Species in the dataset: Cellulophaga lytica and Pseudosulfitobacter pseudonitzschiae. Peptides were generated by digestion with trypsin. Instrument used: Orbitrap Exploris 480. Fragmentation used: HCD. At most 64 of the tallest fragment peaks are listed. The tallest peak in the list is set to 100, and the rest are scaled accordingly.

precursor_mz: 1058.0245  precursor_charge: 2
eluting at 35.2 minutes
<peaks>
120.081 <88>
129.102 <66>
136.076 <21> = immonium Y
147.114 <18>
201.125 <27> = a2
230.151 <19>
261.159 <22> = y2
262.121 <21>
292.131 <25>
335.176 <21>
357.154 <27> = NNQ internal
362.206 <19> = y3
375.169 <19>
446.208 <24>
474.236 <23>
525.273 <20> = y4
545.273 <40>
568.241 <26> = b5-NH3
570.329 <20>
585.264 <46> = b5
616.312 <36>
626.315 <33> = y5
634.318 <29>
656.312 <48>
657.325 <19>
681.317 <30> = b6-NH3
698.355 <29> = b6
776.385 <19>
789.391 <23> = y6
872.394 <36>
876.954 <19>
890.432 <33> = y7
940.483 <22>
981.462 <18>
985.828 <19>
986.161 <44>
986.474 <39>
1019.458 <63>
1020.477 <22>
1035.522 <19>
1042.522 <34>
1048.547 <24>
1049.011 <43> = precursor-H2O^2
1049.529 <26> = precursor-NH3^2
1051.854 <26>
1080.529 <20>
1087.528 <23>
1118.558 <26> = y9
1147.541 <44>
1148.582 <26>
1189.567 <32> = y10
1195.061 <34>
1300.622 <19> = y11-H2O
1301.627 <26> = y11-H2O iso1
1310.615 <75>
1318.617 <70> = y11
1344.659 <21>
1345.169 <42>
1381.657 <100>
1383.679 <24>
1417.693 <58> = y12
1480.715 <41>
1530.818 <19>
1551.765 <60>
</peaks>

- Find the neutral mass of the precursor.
  With 1.00728 as the proton mass, (m/z − 1.00728) × 2 = 2114.034 Da.

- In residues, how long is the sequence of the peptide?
  Number of residues: 18.

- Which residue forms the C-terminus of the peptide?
  That is asparagine (N).

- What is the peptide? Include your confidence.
  DINNQLVEAEVTYTYTKN [90%]
Likely also present: AYGATVAVAYKFTDNFYGR (2+, m/z 1057.52): b3 (292.131), y7 (872.394), y8 (1019.458), y11 (1381.657), y13 (1551.765)